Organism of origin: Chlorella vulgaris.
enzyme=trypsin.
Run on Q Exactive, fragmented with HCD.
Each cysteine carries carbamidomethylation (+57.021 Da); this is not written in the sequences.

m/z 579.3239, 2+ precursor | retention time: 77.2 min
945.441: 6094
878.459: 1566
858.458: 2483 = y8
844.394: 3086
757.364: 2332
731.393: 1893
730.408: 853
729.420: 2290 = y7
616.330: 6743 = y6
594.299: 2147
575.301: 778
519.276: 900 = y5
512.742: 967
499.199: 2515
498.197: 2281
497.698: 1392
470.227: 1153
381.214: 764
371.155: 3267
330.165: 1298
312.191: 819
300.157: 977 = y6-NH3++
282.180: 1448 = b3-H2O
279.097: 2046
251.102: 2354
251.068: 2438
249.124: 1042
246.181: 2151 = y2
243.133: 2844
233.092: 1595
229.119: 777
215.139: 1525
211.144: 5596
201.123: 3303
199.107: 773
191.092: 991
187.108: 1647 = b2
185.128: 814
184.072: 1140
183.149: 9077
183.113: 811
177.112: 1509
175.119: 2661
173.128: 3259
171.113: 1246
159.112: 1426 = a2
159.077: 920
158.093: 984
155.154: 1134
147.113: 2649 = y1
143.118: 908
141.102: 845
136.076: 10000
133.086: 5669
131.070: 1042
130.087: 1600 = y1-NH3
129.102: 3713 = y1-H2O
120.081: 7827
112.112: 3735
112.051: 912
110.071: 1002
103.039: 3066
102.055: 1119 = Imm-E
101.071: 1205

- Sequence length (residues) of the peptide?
  A total of 11 residues.

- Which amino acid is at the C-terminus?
  K, lysine.

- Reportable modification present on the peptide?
  Modifications to report: none.

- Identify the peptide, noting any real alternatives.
  VSIELPSADVK
Confidence: almost certain, 99%

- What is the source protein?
  PDZ domain-containing protein (D9Q98_002221, A0A9D4TVU7), residues 47 to 57.

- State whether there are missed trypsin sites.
  No.

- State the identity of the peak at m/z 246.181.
  Ion: y2. m/z: 246.181. Corresponds to the last 2 residues (VK), charge 1+.